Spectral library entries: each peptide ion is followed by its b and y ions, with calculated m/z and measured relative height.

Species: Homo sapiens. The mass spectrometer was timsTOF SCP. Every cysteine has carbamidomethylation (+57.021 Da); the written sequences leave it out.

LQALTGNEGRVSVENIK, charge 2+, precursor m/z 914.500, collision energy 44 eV
    moz:426.271 | RelativeIntensity:913 | assignment:b4
    moz:503.282 | RelativeIntensity:715 | assignment:y4
    moz:527.319 | RelativeIntensity:999 | assignment:b5
    moz:689.383 | RelativeIntensity:765 | assignment:y6
    moz:884.447 | RelativeIntensity:456 | assignment:b9
    moz:1301.681 | RelativeIntensity:728 | assignment:y12
    moz:1586.850 | RelativeIntensity:913 | assignment:y15

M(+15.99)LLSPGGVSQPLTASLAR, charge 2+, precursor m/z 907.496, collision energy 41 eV
    moz:261.127 | RelativeIntensity:214 | assignment:b2
    moz:359.240 | RelativeIntensity:243 | assignment:y3
    moz:374.211 | RelativeIntensity:633 | assignment:b3
    moz:446.272 | RelativeIntensity:241 | assignment:y4
    moz:461.243 | RelativeIntensity:999 | assignment:b4
    moz:517.309 | RelativeIntensity:174 | assignment:y5
    moz:615.317 | RelativeIntensity:314 | assignment:b6
    moz:618.357 | RelativeIntensity:447 | assignment:y6
    moz:672.339 | RelativeIntensity:199 | assignment:b7
    moz:771.407 | RelativeIntensity:253 | assignment:b8
    moz:828.494 | RelativeIntensity:557 | assignment:y8
    moz:858.439 | RelativeIntensity:162 | assignment:b9
    moz:956.552 | RelativeIntensity:218 | assignment:y9
    moz:986.498 | RelativeIntensity:233 | assignment:b10
    moz:1043.584 | RelativeIntensity:317 | assignment:y10
    moz:1142.653 | RelativeIntensity:160 | assignment:y11
    moz:1256.696 | RelativeIntensity:69 | assignment:y13
    moz:1297.682 | RelativeIntensity:157 | assignment:b13
    moz:1353.749 | RelativeIntensity:69 | assignment:y14
    moz:1440.781 | RelativeIntensity:79 | assignment:y15

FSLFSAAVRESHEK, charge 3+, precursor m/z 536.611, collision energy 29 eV
    moz:207.111 | RelativeIntensity:311 | assignment:y3²⁺
    moz:235.108 | RelativeIntensity:249 | assignment:b2
    moz:348.192 | RelativeIntensity:265 | assignment:b3
    moz:413.214 | RelativeIntensity:398 | assignment:y3
    moz:495.260 | RelativeIntensity:307 | assignment:b4
    moz:500.246 | RelativeIntensity:328 | assignment:y4
    moz:513.770 | RelativeIntensity:481 | assignment:y9²⁺
    moz:557.286 | RelativeIntensity:945 | assignment:y10²⁺
    moz:629.289 | RelativeIntensity:419 | assignment:y5
    moz:630.820 | RelativeIntensity:999 | assignment:y11²⁺
    moz:687.362 | RelativeIntensity:286 | assignment:y12²⁺
    moz:724.366 | RelativeIntensity:489 | assignment:b7
    moz:730.878 | RelativeIntensity:734 | assignment:y13²⁺
    moz:731.360 | RelativeIntensity:153 | assignment:b13²⁺
    moz:785.390 | RelativeIntensity:568 | assignment:y6
    moz:884.458 | RelativeIntensity:129 | assignment:y7
    moz:955.496 | RelativeIntensity:46 | assignment:y8
    moz:979.536 | RelativeIntensity:120 | assignment:b9
    moz:1026.533 | RelativeIntensity:278 | assignment:y9
    moz:1113.565 | RelativeIntensity:406 | assignment:y10

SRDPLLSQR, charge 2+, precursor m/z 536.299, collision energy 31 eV
    moz:244.140 | RelativeIntensity:523 | assignment:b2
    moz:303.178 | RelativeIntensity:476 | assignment:y2
    moz:359.167 | RelativeIntensity:518 | assignment:b3
    moz:390.210 | RelativeIntensity:382 | assignment:y3
    moz:456.220 | RelativeIntensity:534 | assignment:b4
    moz:503.294 | RelativeIntensity:497 | assignment:y4
    moz:569.304 | RelativeIntensity:607 | assignment:b5
    moz:616.378 | RelativeIntensity:261 | assignment:y5
    moz:682.388 | RelativeIntensity:314 | assignment:b6
    moz:713.430 | RelativeIntensity:999 | assignment:y6
    moz:769.420 | RelativeIntensity:261 | assignment:b7
    moz:828.457 | RelativeIntensity:659 | assignment:y7
    moz:897.479 | RelativeIntensity:324 | assignment:b8

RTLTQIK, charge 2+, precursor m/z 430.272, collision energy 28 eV
    moz:260.197 | RelativeIntensity:699 | assignment:y2
    moz:371.240 | RelativeIntensity:645 | assignment:b3
    moz:472.288 | RelativeIntensity:637 | assignment:b4
    moz:489.303 | RelativeIntensity:430 | assignment:y4
    moz:600.346 | RelativeIntensity:999 | assignment:b5
    moz:602.387 | RelativeIntensity:830 | assignment:y5
    moz:703.435 | RelativeIntensity:236 | assignment:y6
    moz:713.430 | RelativeIntensity:333 | assignment:b6

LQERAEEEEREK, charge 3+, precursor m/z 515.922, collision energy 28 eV
    moz:410.196 | RelativeIntensity:718 | assignment:y6²⁺
    moz:432.257 | RelativeIntensity:375 | assignment:y3
    moz:527.294 | RelativeIntensity:469 | assignment:b4
    moz:561.299 | RelativeIntensity:329 | assignment:y4
    moz:588.286 | RelativeIntensity:677 | assignment:y9²⁺
    moz:635.805 | RelativeIntensity:603 | assignment:b10²⁺
    moz:652.807 | RelativeIntensity:630 | assignment:y10²⁺
    moz:690.342 | RelativeIntensity:718 | assignment:y5
    moz:716.837 | RelativeIntensity:999 | assignment:y11²⁺
    moz:727.373 | RelativeIntensity:577 | assignment:b6
    moz:856.416 | RelativeIntensity:375 | assignment:b7

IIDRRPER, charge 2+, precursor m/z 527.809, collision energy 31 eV
    moz:304.162 | RelativeIntensity:627 | assignment:y2
    moz:401.214 | RelativeIntensity:372 | assignment:y3
    moz:498.303 | RelativeIntensity:661 | assignment:b4
    moz:557.315 | RelativeIntensity:917 | assignment:y4
    moz:654.405 | RelativeIntensity:622 | assignment:b5
    moz:751.457 | RelativeIntensity:256 | assignment:b6
    moz:828.443 | RelativeIntensity:367 | assignment:y6
    moz:880.500 | RelativeIntensity:999 | assignment:b7

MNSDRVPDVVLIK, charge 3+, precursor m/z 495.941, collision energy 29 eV
    moz:260.197 | RelativeIntensity:549 | assignment:y2
    moz:373.281 | RelativeIntensity:640 | assignment:y3
    moz:392.252 | RelativeIntensity:999 | assignment:y7²⁺
    moz:472.349 | RelativeIntensity:380 | assignment:y4
    moz:507.737 | RelativeIntensity:605 | assignment:b9²⁺
    moz:557.271 | RelativeIntensity:682 | assignment:b10²⁺
    moz:571.418 | RelativeIntensity:436 | assignment:y5
    moz:604.251 | RelativeIntensity:844 | assignment:b5
    moz:620.867 | RelativeIntensity:478 | assignment:y11²⁺
    moz:677.888 | RelativeIntensity:549 | assignment:y12²⁺
    moz:686.445 | RelativeIntensity:464 | assignment:y6
    moz:703.319 | RelativeIntensity:464 | assignment:b6
    moz:783.497 | RelativeIntensity:422 | assignment:y7
    moz:1014.467 | RelativeIntensity:520 | assignment:b9

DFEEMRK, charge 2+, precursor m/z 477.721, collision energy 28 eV
    moz:263.103 | RelativeIntensity:175 | assignment:b2
    moz:303.214 | RelativeIntensity:257 | assignment:y2
    moz:392.145 | RelativeIntensity:217 | assignment:b3
    moz:434.254 | RelativeIntensity:305 | assignment:y3
    moz:521.188 | RelativeIntensity:189 | assignment:b4
    moz:563.297 | RelativeIntensity:478 | assignment:y4
    moz:692.340 | RelativeIntensity:999 | assignment:y5
    moz:808.329 | RelativeIntensity:152 | assignment:b6
    moz:839.408 | RelativeIntensity:143 | assignment:y6

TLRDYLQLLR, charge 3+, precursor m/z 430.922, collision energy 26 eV
    moz:288.203 | RelativeIntensity:410 | assignment:y2
    moz:401.287 | RelativeIntensity:979 | assignment:y3
    moz:486.267 | RelativeIntensity:999 | assignment:b4
    moz:529.346 | RelativeIntensity:534 | assignment:y4
    moz:538.814 | RelativeIntensity:862 | assignment:y8²⁺
    moz:649.330 | RelativeIntensity:452 | assignment:b5
    moz:762.414 | RelativeIntensity:445 | assignment:b6
    moz:890.473 | RelativeIntensity:459 | assignment:b7
    moz:920.520 | RelativeIntensity:678 | assignment:y7

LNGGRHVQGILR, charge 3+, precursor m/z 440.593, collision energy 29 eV
    moz:285.156 | RelativeIntensity:258 | assignment:b3
    moz:288.203 | RelativeIntensity:441 | assignment:y2
    moz:401.287 | RelativeIntensity:391 | assignment:y3
    moz:411.751 | RelativeIntensity:470 | assignment:y7²⁺
    moz:458.309 | RelativeIntensity:691 | assignment:y4
    moz:460.246 | RelativeIntensity:504 | assignment:b9²⁺
    moz:498.278 | RelativeIntensity:375 | assignment:b5
    moz:516.789 | RelativeIntensity:554 | assignment:b10²⁺
    moz:546.823 | RelativeIntensity:708 | assignment:y10²⁺
    moz:586.367 | RelativeIntensity:549 | assignment:y5
    moz:603.844 | RelativeIntensity:999 | assignment:y11²⁺
    moz:635.337 | RelativeIntensity:254 | assignment:b6
    moz:685.436 | RelativeIntensity:362 | assignment:y6
    moz:734.406 | RelativeIntensity:229 | assignment:b7
    moz:822.494 | RelativeIntensity:483 | assignment:y7
    moz:919.486 | RelativeIntensity:142 | assignment:b9
    moz:1032.570 | RelativeIntensity:187 | assignment:b10
    moz:1035.617 | RelativeIntensity:241 | assignment:y9

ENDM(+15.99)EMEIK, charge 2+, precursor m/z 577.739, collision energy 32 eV
    moz:260.197 | RelativeIntensity:871 | assignment:y2
    moz:359.120 | RelativeIntensity:771 | assignment:b3
    moz:389.239 | RelativeIntensity:457 | assignment:y3
    moz:520.280 | RelativeIntensity:999 | assignment:y4
    moz:649.323 | RelativeIntensity:678 | assignment:y5
    moz:766.238 | RelativeIntensity:478 | assignment:b6
    moz:796.358 | RelativeIntensity:671 | assignment:y6
    moz:895.281 | RelativeIntensity:599 | assignment:b7
    moz:911.385 | RelativeIntensity:492 | assignment:y7
    moz:1025.428 | RelativeIntensity:392 | assignment:y8

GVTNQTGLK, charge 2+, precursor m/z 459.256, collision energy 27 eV
    moz:317.218 | RelativeIntensity:569 | assignment:y3
    moz:372.188 | RelativeIntensity:307 | assignment:b4
    moz:418.266 | RelativeIntensity:317 | assignment:y4
    moz:546.325 | RelativeIntensity:356 | assignment:y5
    moz:660.367 | RelativeIntensity:539 | assignment:y6
    moz:761.415 | RelativeIntensity:999 | assignment:y7
    moz:771.400 | RelativeIntensity:321 | assignment:b8
    moz:860.484 | RelativeIntensity:49 | assignment:y8

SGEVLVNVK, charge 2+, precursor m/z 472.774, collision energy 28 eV
    moz:246.181 | RelativeIntensity:301 | assignment:y2
    moz:274.103 | RelativeIntensity:312 | assignment:b3
    moz:360.224 | RelativeIntensity:245 | assignment:y3
    moz:373.172 | RelativeIntensity:316 | assignment:b4
    moz:459.293 | RelativeIntensity:635 | assignment:y4
    moz:486.256 | RelativeIntensity:171 | assignment:b5
    moz:572.377 | RelativeIntensity:787 | assignment:y5
    moz:585.324 | RelativeIntensity:420 | assignment:b6
    moz:671.445 | RelativeIntensity:999 | assignment:y6
    moz:699.367 | RelativeIntensity:152 | assignment:b7
    moz:798.436 | RelativeIntensity:301 | assignment:b8
    moz:800.488 | RelativeIntensity:375 | assignment:y7
    moz:857.509 | RelativeIntensity:457 | assignment:y8